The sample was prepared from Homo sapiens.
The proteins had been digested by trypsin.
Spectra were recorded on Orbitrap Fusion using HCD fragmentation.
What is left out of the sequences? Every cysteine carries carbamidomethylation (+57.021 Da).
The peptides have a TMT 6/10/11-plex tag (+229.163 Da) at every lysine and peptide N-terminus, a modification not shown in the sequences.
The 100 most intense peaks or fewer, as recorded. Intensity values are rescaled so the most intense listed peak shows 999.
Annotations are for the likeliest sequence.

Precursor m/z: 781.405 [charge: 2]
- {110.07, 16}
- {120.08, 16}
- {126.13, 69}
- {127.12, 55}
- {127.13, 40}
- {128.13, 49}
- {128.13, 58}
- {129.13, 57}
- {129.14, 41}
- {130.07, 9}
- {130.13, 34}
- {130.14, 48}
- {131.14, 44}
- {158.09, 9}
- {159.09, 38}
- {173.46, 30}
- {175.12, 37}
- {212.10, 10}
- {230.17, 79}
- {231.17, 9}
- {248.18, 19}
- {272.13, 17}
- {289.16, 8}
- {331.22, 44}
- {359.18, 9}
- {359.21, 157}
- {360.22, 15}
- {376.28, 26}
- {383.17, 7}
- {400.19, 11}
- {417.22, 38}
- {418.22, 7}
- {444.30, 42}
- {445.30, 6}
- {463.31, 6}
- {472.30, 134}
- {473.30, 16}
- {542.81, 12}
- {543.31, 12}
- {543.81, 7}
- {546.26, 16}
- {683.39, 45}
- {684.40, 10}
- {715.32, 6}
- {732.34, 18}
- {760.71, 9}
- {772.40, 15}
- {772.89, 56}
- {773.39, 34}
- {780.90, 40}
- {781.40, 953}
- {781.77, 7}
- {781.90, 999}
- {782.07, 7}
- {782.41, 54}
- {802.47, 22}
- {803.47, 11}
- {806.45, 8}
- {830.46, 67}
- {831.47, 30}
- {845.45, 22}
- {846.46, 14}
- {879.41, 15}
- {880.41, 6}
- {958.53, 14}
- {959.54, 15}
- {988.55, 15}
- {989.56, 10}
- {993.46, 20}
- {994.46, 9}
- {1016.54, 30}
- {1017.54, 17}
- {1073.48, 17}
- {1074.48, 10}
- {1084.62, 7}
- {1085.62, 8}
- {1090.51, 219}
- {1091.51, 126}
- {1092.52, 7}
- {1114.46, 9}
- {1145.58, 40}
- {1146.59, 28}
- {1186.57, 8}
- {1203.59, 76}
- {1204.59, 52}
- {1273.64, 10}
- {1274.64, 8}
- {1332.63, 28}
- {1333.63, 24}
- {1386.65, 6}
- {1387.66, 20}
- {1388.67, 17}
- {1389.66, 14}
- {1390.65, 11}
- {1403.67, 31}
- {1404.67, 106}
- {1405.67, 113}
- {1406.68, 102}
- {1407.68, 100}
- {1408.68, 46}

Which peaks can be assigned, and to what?
175.12 is y1 +R, 289.16 is y2 +N, 417.22 is y3 +Q, 546.26 is y4 +E, 732.34 is y5 +W, 879.41 is y6 +F, 993.46 is y7 +N, 1090.51 is y8 +P, 1203.59 is y9 +L, 359.21 is b1 +E, 472.30 is b2 +L, 683.39 is b4 +PN, 830.46 is b5 +F, 1016.54 is b6 +W, 1145.58 is b7 +E, 1273.64 is b8 +Q, 158.09 is y1-NH3, 272.13 is y2-NH3, 400.19 is y3-NH3, 715.32 is y5-NH3, 1073.48 is y8-NH3, 1186.57 is y9-NH3, 331.22 is a1, 444.30 is a2, 802.47 is a5, 988.55 is a6, 772.40 is prec-H2O(2+), 772.89 is prec-NH3(2+), 781.40 is prec(2+), 212.10 is int. PN, 120.08 is immonium F, 159.09 is immonium W, 230.17 is whole tag, 126.13 is tag reporter, 127.12 is tag reporter, 127.13 is tag reporter, 128.13 is tag reporter, 128.13 is tag reporter, 129.13 is tag reporter, 129.14 is tag reporter, 130.13 is tag reporter, 130.14 is tag reporter, 131.14 is tag reporter, 231.17 is whole tag M+1, 360.22 is b1 M+1, 418.22 is y3 M+1, 445.30 is a2 M+1, 473.30 is b2 M+1, 684.40 is b4 M+1, 773.39 is prec-NH3(2+) M+1, 781.90 is prec(2+) M+1, 782.41 is prec(2+) M+2, 803.47 is a5 M+1, 831.47 is b5 M+1, 880.41 is y6 M+1, 989.56 is a6 M+1, 994.46 is y7 M+1, 1017.54 is b6 M+1, 1074.48 is y8-NH3 M+1, 1091.51 is y8 M+1, 1092.52 is y8 M+2, 1146.59 is b7 M+1, 1204.59 is y9 M+1, 1274.64 is b8 M+1

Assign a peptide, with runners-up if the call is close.
ELPNFWEQNR
Match confidence: 0.99

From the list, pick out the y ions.
y1, y2, y3, y4, y5, y6, y7, y8 and y9.

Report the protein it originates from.
Carboxypeptidase D (CPD, O75976), residues 773 to 782.